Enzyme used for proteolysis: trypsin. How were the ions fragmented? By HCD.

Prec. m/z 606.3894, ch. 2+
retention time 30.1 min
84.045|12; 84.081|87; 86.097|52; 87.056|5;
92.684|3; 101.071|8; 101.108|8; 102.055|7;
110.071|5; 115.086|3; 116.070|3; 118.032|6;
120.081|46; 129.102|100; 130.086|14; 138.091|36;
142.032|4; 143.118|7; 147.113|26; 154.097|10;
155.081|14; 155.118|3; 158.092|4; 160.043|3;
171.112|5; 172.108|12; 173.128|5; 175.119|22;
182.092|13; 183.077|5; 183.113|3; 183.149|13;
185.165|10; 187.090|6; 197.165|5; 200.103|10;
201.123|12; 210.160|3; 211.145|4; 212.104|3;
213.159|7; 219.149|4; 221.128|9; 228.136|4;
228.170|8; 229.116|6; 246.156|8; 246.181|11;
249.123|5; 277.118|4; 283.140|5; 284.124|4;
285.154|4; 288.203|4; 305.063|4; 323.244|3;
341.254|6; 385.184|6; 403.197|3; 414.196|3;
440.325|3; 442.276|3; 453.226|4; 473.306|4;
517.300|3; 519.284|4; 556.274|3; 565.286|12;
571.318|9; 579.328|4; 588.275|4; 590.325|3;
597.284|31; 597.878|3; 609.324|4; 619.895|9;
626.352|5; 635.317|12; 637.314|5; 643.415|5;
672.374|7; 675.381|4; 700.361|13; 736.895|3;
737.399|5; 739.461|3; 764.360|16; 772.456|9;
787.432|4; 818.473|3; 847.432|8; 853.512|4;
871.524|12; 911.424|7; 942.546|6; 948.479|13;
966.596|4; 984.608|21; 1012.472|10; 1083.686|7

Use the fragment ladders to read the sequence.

Precursor neutral mass is 1210.764 Da (m/z 606.3894, charge state 2+).

From a start of water plus a proton (19.018), the y ions read from the C-terminal end:
y1 147.113: +128.095 = K
y2 246.181: +99.068 = V
y4 473.306: +227.125 = possibly A + R, or L/I + N, or Q + V
y6 643.415: +170.109 = possibly A + V, or G + L/I
y7 772.456: +129.041 = E
y8 871.524: +99.068 = V
y9 984.608: +113.084 = L/I
y10 1083.686: +99.078 = V
Difference between MH+ and the last y ion: 128.09 = K

b-ion series, N-terminus onward, starting at 1.007 (a proton):
b2 228.170: +227.163 = possibly K + V
b3 341.254: +113.084 = L/I
b4 440.325: +99.071 = V
b? 853.512: +413.187 = a gap, left open
b? 966.596: +113.084 = L/I
MH+ less water exceeds the last b ion by 227.16, corresponding to possibly K + V

Across the two ladders, b 853.512 to the complement of y 473.306: 114.04 = N

Combined: KVLVE[170.109]NLVK. These steps give only the mass of each gap. L = Leu or Ile.

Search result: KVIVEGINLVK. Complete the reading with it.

GI accounts for the 170.109 gap (calc. 170.106).
Whole peptide: calculated 1210.765 Da, measured 1210.764.

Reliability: 0.99
Ions assigned: Imm-E-H2O (84.045) | Imm-K-NH3 (84.081) | Imm-L/I (86.097) | Imm-N (87.056) | a1 (101.108) | Imm-E (102.055) | y1-H2O (129.102) | y1-NH3 (130.086) | y1 (147.113) | b2-H2O (210.160) | b2-NH3 (211.145) | b2 (228.170) | y2 (246.181) | GIN internal (285.154) | b3-H2O (323.244) | b3 (341.254) | EGIN internal (414.196) | b4 (440.325) | y4 (473.306) | p-NH3 2+ (597.878) | y6 (643.415) | y7 (772.456) | b8 (853.512) | y8 (871.524) | b9 (966.596) | y9 (984.608) | y10 (1083.686)